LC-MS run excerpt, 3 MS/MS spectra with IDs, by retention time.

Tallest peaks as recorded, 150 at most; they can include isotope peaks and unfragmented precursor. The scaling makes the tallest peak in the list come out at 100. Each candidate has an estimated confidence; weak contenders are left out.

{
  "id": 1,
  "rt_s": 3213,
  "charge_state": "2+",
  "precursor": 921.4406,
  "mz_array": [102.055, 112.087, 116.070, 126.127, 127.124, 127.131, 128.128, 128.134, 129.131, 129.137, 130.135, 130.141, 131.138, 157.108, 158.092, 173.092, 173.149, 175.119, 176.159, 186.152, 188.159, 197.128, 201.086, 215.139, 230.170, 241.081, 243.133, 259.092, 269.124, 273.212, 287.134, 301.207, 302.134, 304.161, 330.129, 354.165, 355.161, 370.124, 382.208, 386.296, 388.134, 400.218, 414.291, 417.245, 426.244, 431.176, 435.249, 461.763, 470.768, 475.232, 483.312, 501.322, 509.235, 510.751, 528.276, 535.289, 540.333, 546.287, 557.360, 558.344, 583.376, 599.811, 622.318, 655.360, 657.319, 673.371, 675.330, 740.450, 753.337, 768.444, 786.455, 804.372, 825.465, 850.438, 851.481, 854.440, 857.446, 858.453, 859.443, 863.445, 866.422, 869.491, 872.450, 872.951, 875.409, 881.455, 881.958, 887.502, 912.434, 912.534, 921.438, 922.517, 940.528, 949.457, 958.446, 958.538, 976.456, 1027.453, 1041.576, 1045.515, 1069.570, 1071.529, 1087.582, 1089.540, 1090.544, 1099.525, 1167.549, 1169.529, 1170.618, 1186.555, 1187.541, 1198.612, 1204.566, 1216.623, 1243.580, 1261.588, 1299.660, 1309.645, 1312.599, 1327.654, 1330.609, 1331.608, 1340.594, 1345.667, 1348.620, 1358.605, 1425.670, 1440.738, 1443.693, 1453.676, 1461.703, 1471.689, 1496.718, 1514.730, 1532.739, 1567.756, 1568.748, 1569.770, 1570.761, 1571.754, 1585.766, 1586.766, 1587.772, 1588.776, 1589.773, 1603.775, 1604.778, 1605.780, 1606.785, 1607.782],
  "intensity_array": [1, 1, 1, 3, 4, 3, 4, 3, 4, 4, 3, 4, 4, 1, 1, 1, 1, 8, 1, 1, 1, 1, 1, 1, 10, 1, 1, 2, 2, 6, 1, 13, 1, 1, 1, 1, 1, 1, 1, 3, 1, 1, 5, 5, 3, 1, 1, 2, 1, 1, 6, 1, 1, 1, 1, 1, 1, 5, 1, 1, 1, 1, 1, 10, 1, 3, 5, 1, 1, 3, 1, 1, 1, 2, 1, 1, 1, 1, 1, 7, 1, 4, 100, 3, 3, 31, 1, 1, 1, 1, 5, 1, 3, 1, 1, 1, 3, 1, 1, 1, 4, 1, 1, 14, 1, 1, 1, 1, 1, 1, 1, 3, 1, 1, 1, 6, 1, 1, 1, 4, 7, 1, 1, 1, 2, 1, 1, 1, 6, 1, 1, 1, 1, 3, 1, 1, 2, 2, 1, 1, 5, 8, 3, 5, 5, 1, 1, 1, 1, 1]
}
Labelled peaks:
- y1 +R, 175.119
- y2 +E, 304.161
- y3 +L, 417.245
- y4 +E, 546.287
- y5 +E, 675.330
- y6 +E, 804.372
- y7 +A, 875.409
- y8 +T, 976.456
- y9 +L, 1089.540
- y10 +D, 1204.566
- y11 +G, 1261.588
- b1 +[TMT6plex]-A, 301.207
- b2 +I, 414.291
- b5 +S[Phospho]GD, 753.337
- b6 +L, 866.422
- b9 +TAE, 1167.549
- y1-H2O, 157.108
- y1-NH3, 158.092
- y2-NH3, 287.134
- y3-NH3, 400.218
- y4-H2O, 528.276
- y5-H2O, 657.319
- y8-H2O, 958.446
- y9-H2O, 1071.529
- y10-H2O, 1186.555
- y10-NH3, 1187.541
- y11-H2O, 1243.580
- y12-H3PO4, 1330.609
- y13-H3PO4, 1443.693
- b3-H3PO4, 483.312
- b4-H3PO4, 540.333
- b5-H3PO4, 655.360
- b6-H3PO4, 768.444
- b7-H3PO4, 869.491
- b7-H2O, 949.457
- b8-H3PO4, 940.528
- b9-H3PO4, 1069.570
- b10-H3PO4, 1198.612
- b11-H3PO4, 1327.654
- b12-H3PO4, 1440.738
- b13-H3PO4, 1569.770
- a1, 273.212
- a2, 386.296
- p-H3PO4 2+, 872.450
- p-H2O 2+, 912.434
- p 2+, 921.438
- internal-TA, 173.092
- internal-LT-H2O, 197.128
- internal-AE, 201.086
- internal-LT, 215.139
- internal-EE-H2O, 241.081
- internal-EL, 243.133
- internal-EE, 259.092
- internal-TAE, 302.134
- internal-AEE, 330.129
- internal-EEE-H2O, 370.124
- internal-EEE, 388.134
- internal-TAEE, 431.176
- immonium E, 102.055
- immonium R-NH3, 112.087
- cleaved tag, 230.170
- tag reporter, 126.127
- tag reporter, 127.124
- tag reporter, 127.131
- tag reporter, 128.128
- tag reporter, 128.134
- tag reporter, 129.131
- tag reporter, 129.137
- tag reporter, 130.135
- tag reporter, 130.141
- tag reporter, 131.138
- p-H3PO4 2+ 13C, 872.951
- y9 13C, 1090.544
- y12-H3PO4 13C, 1331.608
- b13-H3PO4 13C, 1570.761
Hits:
1. [TMT6plex]-AIS[Phospho]GDLTAEEELER (99%)
Cleavages seen: 13 of 13; Protein's organism: Mus musculus; Residues whose order the peaks leave open: none

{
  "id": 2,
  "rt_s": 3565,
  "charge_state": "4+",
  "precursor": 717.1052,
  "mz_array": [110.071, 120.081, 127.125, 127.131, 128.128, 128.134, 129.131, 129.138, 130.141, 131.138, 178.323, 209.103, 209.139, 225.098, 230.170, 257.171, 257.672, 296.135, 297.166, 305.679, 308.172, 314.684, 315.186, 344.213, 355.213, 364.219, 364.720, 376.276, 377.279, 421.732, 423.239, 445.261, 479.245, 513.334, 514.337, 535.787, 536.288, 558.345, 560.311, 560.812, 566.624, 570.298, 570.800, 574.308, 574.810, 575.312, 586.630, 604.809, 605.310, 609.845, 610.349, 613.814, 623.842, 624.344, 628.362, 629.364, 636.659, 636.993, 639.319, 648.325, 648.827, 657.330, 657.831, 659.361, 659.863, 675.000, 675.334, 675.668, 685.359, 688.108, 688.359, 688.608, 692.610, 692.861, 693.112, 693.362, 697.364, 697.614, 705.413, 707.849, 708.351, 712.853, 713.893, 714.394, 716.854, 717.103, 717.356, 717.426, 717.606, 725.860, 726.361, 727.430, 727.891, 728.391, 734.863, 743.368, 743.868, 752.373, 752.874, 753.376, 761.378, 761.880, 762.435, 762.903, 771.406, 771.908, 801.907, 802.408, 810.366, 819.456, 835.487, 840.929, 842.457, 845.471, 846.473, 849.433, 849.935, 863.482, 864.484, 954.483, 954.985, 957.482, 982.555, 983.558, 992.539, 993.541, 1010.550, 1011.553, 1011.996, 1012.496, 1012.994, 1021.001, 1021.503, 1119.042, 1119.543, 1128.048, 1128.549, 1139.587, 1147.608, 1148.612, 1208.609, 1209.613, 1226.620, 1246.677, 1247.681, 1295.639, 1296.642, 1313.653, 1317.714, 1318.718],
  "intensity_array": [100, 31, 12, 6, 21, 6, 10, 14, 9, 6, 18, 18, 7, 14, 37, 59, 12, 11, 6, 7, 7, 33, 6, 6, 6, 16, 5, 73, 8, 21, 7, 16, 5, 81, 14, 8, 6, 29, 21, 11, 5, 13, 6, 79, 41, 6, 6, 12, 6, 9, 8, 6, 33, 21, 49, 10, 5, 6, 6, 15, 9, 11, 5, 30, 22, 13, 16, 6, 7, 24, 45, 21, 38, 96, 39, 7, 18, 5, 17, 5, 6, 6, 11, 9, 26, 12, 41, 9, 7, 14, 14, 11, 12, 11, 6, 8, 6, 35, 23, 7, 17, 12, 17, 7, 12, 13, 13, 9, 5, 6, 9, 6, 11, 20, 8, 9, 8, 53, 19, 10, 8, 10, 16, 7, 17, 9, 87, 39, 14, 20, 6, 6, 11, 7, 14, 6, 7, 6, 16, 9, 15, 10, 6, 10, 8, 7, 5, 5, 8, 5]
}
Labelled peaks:
- y1 +K[TMT6plex], 376.276
- y2 +H, 513.334
- y2 2+, 257.171
- y3 +D, 628.362
- y3 2+, 314.684
- y4 +V, 727.430
- y4 2+, 364.219
- y5 +D, 842.457
- y5 2+, 421.732
- y6 +D, 957.482
- y6 2+, 479.245
- y7 2+ +L, 535.787
- y12 2+, 810.366
- b1 +[TMT6plex]-N, 344.213
- b2 +T, 445.261
- b3 +L, 558.345
- b4 +F, 705.413
- b5 +G, 762.435
- b6 +T, 863.482
- b7 +F, 1010.550
- b8 +H, 1147.608
- b8 2+, 574.308
- b9 +V, 1246.677
- b9 2+, 623.842
- b10 +A, 1317.714
- b10 2+, 659.361
- b11 2+ +H, 727.891
- b12 2+ +S, 771.406
- y3-H2O, 610.349
- y3-H2O 2+, 305.679
- y4-H2O 2+, 355.213
- y8-H3PO4, 1139.587
- y8-H3PO4 2+, 570.298
- y9-H3PO4, 1226.620
- y9-H3PO4 2+, 613.814
- y10-H3PO4, 1313.653
- y10-H3PO4 2+, 657.330
- y11-H3PO4 2+, 725.860
- y12-H3PO4 2+, 761.378
- b6-H2O, 845.471
- b7-H2O, 992.539
- b14-H3PO4 2+, 849.433
- b17-H3PO4 2+, 1021.001
- b19-H3PO4 2+, 1128.048
- a6, 835.487
- a7, 982.555
- p-H3PO4 4+, 692.610
- p-NH3 4+, 712.853
- p 4+, 717.103
- internal-AH, 209.103
- internal-HS, 225.098
- internal-AHS, 296.135
- internal-HVA, 308.172
- immonium H, 110.071
- immonium F, 120.081
- cleaved tag, 230.170
- tag reporter, 127.125
- tag reporter, 127.131
- tag reporter, 128.128
- tag reporter, 128.134
- tag reporter, 129.131
- tag reporter, 129.138
- tag reporter, 130.141
- tag reporter, 131.138
- y2 2+ 13C, 257.672
- y3 2+ 13C, 315.186
- y4 2+ 13C, 364.720
- y1 13C, 377.279
- y2 13C, 514.337
- y7 2+ 13C, 536.288
- y8-H3PO4 2+ 13C, 570.800
- b8 2+ 13C, 574.810
- b8 2+ 13C2, 575.312
- b9 2+ 13C, 624.344
- y3 13C, 629.364
- y10-H3PO4 2+ 13C, 657.831
- b10 2+ 13C, 659.863
- p-H3PO4 4+ 13C, 692.861
- p-H3PO4 4+ 13C2, 693.112
- p-H3PO4 4+ 13C3, 693.362
- y11-H3PO4 2+ 13C, 726.361
- b11 2+ 13C, 728.391
- y12-H3PO4 2+ 13C, 761.880
- b12 2+ 13C, 771.908
- b6-H2O 13C, 846.473
- b14-H3PO4 2+ 13C, 849.935
- b6 13C, 864.484
- a7 13C, 983.558
- b7-H2O 13C, 993.541
- b7 13C, 1011.553
- b17-H3PO4 2+ 13C, 1021.503
- b19-H3PO4 2+ 13C, 1128.549
- b8 13C, 1148.612
- b9 13C, 1247.681
- b10 13C, 1318.718
Hits:
1. [TMT6plex]-NTLFGTFHVAHSSS[Phospho]LDDVDHK[TMT6plex] (95%)
Cleavages seen: 19 of 20; Protein's organism: Mus musculus; Residues whose order the peaks leave open: S13-S14

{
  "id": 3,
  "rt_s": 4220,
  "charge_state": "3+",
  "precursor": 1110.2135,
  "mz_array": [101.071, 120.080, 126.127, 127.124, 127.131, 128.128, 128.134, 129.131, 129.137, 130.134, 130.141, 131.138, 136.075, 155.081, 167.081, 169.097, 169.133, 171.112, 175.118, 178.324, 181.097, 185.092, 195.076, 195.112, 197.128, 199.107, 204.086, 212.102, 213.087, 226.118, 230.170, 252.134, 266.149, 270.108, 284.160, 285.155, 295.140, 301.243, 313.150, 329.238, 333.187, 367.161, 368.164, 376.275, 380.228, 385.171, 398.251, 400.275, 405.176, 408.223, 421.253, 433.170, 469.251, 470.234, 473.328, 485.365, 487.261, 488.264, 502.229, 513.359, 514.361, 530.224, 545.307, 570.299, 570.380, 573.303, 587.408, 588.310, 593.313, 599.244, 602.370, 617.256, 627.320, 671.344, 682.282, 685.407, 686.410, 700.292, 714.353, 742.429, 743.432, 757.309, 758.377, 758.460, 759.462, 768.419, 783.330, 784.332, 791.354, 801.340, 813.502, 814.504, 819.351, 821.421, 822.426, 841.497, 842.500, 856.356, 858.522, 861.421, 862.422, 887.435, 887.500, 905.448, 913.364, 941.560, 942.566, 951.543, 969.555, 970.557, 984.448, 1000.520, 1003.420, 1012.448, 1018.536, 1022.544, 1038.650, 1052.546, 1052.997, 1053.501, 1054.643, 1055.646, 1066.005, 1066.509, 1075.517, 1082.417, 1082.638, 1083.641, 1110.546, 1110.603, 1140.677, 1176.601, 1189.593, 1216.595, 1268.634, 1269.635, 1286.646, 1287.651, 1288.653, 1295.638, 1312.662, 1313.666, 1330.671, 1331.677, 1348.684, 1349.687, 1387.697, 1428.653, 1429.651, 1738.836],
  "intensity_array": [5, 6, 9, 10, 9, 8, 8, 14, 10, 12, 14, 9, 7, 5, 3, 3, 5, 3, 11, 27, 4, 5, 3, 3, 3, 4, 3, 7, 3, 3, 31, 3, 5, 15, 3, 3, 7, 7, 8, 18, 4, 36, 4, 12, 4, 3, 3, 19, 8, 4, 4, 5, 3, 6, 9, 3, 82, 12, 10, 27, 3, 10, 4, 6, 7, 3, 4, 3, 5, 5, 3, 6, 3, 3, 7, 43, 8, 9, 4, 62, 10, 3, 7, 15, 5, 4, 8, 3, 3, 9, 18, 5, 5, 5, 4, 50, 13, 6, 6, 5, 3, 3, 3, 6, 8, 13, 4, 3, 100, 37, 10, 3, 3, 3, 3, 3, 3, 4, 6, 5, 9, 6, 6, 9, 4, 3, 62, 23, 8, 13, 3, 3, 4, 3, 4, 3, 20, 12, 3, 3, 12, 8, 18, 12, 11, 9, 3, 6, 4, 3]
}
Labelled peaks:
- y1 +R, 175.118
- y3 +GT, 333.187
- y5 +PG, 487.261
- y8 +STT[Phospho], 856.356
- y9 +F, 1003.420
- y14, 1428.653
- b1 +[TMT6plex]-V, 329.238
- b2 +A, 400.275
- b3 +L, 513.359
- b4 +G, 570.380
- b5 +D, 685.407
- b6 +G, 742.429
- b7 +V, 841.497
- b8 +Q, 969.555
- b9 +L, 1082.638
- y5-H2O, 469.251
- y5-NH3, 470.234
- y6-H3PO4, 570.299
- y7-H3PO4, 671.344
- y8-H3PO4, 758.377
- y9-H3PO4, 905.448
- y10-H3PO4, 1018.536
- y12-H3PO4, 1176.601
- y14-H3PO4, 1330.671
- b8-H2O, 951.543
- a1, 301.243
- a3, 485.365
- a7, 813.502
- a8, 941.560
- a9, 1054.643
- internal-PG, 155.081
- internal-LG, 171.112
- internal-TP-H2O, 181.097
- internal-PP, 195.112
- internal-TP, 199.107
- internal-PGG, 212.102
- internal-PPG, 252.134
- internal-PGD, 270.108
- internal-GVQ, 285.155
- internal-TPGG, 313.150
- internal-PPGD, 367.161
- internal-PGDY, 433.170
- internal-PPGDY, 530.224
- internal-PGGTLF, 573.303
- internal-PPGDYS, 617.256
- immonium Q, 101.071
- immonium F, 120.080
- immonium Y, 136.075
- cleaved tag, 230.170
- tag reporter, 126.127
- tag reporter, 127.124
- tag reporter, 127.131
- tag reporter, 128.128
- tag reporter, 128.134
- tag reporter, 129.131
- tag reporter, 129.137
- tag reporter, 130.134
- tag reporter, 130.141
- tag reporter, 131.138
- internal-PPGD 13C, 368.164
- y5 13C, 488.264
- b3 13C, 514.361
- b5 13C, 686.410
- b6 13C, 743.432
- a7 13C, 814.504
- b7 13C, 842.500
- a8 13C, 942.566
- b8 13C, 970.557
- a9 13C, 1055.646
- b9 13C, 1083.641
- y14-H3PO4 13C, 1331.677
- y14 13C, 1429.651
Hits:
1. [TMT6plex]-VALGDGVQLPPGDYSTTPGGTLFSTT[Phospho]PGGTR (95%)
Cleavages seen: 15 of 30; Protein's organism: Mus musculus; Residues whose order the peaks leave open: P10-T17, P18-L22, S24-T26, P27-G28, G29-T30

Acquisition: Biological source: Mus musculus. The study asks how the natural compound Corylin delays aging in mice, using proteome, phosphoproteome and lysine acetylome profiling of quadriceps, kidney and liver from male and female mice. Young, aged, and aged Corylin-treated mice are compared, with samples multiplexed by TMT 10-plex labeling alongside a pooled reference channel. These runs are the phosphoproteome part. Recorded for this sample: strain: C57BL/6J; material: quadriceps muscle; extract: TiO2 phosphopeptide enrichment (acetyl-lysine flow-through); sex: female; mixed groups: young, aged, aged + Corylin, pooled reference. Proteins were subjected to digestion with trypsin. Measurements were performed with Orbitrap Fusion Lumos as the instrument.